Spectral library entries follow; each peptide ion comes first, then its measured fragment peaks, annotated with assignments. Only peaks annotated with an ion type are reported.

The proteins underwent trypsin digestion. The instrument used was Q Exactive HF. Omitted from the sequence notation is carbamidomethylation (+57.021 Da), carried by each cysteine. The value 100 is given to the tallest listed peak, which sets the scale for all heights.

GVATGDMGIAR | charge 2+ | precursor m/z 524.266
86.10,38 [imm(L/I)] 129.10,100 [a2] 145.10,19 [internal AT-CO] 157.10,60 [b2] 173.09,10 [internal AT]
175.12,11 [y1] 228.14,9 [b3] 416.26,22 [y4] 547.30,40 [y5] 662.33,9 [y6]
719.35,51 [y7] 820.39,25 [y8] 891.43,29 [y9]
Certainty: almost certain

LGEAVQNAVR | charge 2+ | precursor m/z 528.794
86.10,100 [imm(L/I)] 102.06,22 [imm(E)] 143.12,16 [a2] 171.11,44 [b2] 175.12,31 [y1]
187.07,18 [internal GE] 201.09,13 [internal EA] 258.11,20 [internal GEA] 274.19,9 [y2] 300.16,24 [b3]
343.20,5 [a4] 353.18,4 [b4-H2O] 371.19,15 [b4] 459.27,29 [y4] 570.31,7 [y5-NH3]
587.33,66 [y5] 686.40,48 [y6] 757.43,52 [y7] 886.47,16 [y8] 943.50,33 [y9]
Certainty: almost certain

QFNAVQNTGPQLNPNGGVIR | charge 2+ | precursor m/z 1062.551
175.12,13 [y1] 276.13,9 [b2] 373.15,49 [b3-NH3] 390.18,12 [b3] 443.20,12 [b4-H2O]
444.19,62 [b4-NH3] 461.21,32 [b4] 543.26,17 [b5-NH3] 560.28,9 [b5] 712.41,100 [y7]
826.45,61 [y8] 939.55,10 [y9] 1053.53,14 [parent-H2O^2+] 1054.04,28 [parent-NH3^2+] 1164.65,59 [y11]
1221.67,76 [y12] 1322.71,38 [y13] 1436.75,48 [y14] 1547.79,33 [y15-NH3] 1564.80,70 [y15]
1663.89,16 [y16]
Certainty: almost certain